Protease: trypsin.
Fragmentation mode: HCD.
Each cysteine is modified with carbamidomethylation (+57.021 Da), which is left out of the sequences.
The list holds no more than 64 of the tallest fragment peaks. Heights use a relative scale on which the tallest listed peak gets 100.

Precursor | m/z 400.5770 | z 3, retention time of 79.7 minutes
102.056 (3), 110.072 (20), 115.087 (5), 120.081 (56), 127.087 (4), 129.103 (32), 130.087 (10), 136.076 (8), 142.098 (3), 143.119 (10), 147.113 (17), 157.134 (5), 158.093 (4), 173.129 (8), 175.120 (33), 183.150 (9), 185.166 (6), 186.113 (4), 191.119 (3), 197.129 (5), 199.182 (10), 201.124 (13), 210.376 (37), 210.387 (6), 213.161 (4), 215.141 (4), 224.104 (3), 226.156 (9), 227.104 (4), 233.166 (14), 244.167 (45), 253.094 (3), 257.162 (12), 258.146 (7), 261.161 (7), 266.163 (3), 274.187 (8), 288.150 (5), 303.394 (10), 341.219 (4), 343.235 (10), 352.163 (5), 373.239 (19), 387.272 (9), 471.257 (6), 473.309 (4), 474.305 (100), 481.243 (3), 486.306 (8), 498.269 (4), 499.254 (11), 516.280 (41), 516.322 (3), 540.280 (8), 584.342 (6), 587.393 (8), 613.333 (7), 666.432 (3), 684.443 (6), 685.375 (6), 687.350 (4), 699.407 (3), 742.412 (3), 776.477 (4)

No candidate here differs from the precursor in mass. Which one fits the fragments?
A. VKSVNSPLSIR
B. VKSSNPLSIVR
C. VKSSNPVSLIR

B = VKSSNPLSIVR. The b and y ions that match come to 1 for A, 8 for B and 5 for C.

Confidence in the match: very strong, 99%
Marked peaks: 158.093 y1-NH3, 175.120 y1, 257.162 y2-NH3, 274.187 y2, 387.272 y3, 474.305 y4, 498.269 b5-H2O, 499.254 b5-NH3, 516.280 b5, 587.393 y5, 613.333 b6, 666.432 y6-H2O, 684.443 y6